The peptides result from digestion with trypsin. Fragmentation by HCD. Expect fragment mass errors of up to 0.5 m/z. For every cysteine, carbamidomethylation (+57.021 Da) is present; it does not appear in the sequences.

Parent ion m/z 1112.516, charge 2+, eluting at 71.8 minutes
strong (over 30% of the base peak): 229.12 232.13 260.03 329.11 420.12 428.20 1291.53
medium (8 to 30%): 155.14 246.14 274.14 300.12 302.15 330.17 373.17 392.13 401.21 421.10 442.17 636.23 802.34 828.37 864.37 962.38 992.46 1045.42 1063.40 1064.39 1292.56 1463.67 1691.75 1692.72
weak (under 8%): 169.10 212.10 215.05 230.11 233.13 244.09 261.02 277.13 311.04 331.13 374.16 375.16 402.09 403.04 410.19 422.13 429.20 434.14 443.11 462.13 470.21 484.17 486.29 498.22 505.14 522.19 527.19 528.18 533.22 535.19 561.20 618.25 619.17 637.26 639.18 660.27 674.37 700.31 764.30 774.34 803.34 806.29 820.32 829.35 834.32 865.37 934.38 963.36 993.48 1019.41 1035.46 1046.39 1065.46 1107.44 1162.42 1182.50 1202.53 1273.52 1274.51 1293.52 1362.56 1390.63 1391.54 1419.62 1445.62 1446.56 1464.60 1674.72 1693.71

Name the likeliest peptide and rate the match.
CVCLPGFVPSDKPNYCTPL
P(correct): 99%

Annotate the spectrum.
212.10 is y2-NH3, 229.12 is y2, 232.13 is a2, 260.03 is b2, 330.17 is y3, 392.13 is a3, 420.12 is b3, 421.10 is b3 isotope, 505.14 is a4, 533.22 is b4, 636.23 is y5-NH3, 637.26 is y5-NH3 isotope, 806.29 is a7, 834.32 is b7, 864.37 is y7, 865.37 is y7 isotope, 992.46 is y8, 993.48 is y8 isotope, 1107.44 is y9, 1273.52 is y11-H2O, 1274.51 is y11-NH3, 1291.53 is y11, 1292.56 is y11 isotope, 1390.63 is y12, 1391.54 is y12 isotope, 1674.72 is y15-NH3, 1691.75 is y15, 1692.72 is y15 isotope

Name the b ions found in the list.
b2, b3, b4 and b7.

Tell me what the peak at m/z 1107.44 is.
m/z 1107.44, ion y9, the last 9 residues (DKPNYCTPL), charge 1+.